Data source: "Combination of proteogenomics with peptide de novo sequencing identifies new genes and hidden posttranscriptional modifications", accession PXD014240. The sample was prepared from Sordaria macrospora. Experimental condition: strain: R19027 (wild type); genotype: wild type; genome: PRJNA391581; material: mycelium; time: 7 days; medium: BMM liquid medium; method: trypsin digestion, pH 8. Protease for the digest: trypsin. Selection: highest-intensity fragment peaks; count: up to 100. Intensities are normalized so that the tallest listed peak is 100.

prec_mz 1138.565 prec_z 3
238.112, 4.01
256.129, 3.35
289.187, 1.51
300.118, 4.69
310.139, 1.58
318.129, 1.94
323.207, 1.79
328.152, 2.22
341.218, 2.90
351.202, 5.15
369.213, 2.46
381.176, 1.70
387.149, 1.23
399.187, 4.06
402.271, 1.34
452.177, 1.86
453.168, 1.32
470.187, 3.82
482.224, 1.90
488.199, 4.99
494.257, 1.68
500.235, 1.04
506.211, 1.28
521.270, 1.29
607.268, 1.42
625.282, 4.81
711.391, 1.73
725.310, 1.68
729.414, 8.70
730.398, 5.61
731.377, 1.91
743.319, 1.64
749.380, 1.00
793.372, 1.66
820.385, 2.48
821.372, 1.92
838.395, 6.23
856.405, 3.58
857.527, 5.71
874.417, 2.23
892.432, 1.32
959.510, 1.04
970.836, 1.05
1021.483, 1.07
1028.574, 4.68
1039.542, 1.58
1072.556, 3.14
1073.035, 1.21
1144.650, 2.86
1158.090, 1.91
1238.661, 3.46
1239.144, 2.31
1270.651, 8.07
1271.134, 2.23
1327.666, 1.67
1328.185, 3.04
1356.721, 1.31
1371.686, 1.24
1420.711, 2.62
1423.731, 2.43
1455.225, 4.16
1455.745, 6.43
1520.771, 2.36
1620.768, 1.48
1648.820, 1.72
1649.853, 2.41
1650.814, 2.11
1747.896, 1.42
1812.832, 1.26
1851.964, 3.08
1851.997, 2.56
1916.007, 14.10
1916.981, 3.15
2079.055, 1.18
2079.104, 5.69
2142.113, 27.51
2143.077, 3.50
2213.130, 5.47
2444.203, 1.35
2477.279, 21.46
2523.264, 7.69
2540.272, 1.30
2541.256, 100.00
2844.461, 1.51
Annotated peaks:
ion	m/z
internal PAS	256.13
y3	289.19
b3-H2O	300.12
internal PET-H2O	310.14
b3	318.13
internal PET	328.15
internal PASI	369.21
b4-H2O	387.15
internal PETA	399.19
y4	402.27
b5-H2O	488.20
internal PEPAV	494.26
b5	506.21
internal PETAPE	625.28
y7-H2O	711.39
y7	729.41
b8-H2O	743.32
b9-H2O	856.41
b9	874.42
y11	1144.65
y24++	1270.65
y13	1420.71
y15	1648.82
y16	1747.90
y18-CH4SO	1852.00
y18	1916.01
y20	2142.11
y21	2213.13
y24-NH3	2523.26
y24	2540.27
First choice: STESTPASIPETAPEPAVEVM(ox)ESTVKPTEIAAK, fairly high
Modified residues: oxidation on M21; Chemical formula: C146H241N35O56S; Share of listed intensity explained: 34%; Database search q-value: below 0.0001; Protein match: Uncharacterized protein (SMACR_03978, A0A8S9A0S3); Location: 762-794; Protein's organism: Sordaria macrospora; Precursor neutral mass: 3412.673 Da; Order not fixed by the main ion series: S1-E3, S4-T5, P6-I9, P10-T12, P14-E15, P16-A17, E19-V20, M21-E22, S23-K26, P27-E29, A31-K33